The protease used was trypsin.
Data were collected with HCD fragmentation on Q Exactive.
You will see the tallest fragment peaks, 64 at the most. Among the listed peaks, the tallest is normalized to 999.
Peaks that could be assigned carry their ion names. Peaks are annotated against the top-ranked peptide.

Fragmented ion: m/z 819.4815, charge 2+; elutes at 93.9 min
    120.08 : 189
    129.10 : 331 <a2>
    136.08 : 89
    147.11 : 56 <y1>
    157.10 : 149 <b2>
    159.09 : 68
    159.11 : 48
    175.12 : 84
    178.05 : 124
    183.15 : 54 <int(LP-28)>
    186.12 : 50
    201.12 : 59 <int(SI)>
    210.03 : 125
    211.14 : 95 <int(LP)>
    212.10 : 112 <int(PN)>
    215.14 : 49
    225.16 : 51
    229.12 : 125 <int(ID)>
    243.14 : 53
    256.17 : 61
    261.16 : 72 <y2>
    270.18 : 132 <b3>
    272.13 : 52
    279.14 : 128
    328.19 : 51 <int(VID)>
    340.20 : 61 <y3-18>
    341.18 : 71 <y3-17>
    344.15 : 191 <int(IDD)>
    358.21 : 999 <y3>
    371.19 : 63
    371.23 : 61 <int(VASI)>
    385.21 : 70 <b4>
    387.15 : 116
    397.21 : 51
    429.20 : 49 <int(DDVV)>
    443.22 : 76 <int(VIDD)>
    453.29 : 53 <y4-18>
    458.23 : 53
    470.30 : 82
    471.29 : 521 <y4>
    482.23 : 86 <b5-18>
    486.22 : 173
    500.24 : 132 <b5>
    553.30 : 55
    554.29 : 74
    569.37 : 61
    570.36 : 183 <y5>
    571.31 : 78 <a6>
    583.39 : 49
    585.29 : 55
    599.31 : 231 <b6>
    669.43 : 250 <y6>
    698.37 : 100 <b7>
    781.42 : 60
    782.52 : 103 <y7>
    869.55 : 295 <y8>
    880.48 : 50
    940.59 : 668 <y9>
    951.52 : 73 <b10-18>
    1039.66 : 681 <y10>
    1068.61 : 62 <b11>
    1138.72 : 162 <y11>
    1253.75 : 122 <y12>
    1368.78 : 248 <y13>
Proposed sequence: GVIDDVVASIVVLPNK
Conf.: 0.99
Modifications: none | Formula: C74H128N18O23 | Calculated monoisotopic mass: 1636.9400 Da | Error: +5.2 ppm | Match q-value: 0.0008 | Observed mass: 1636.948 Da | Residues whose order the peaks leave open: G1-V2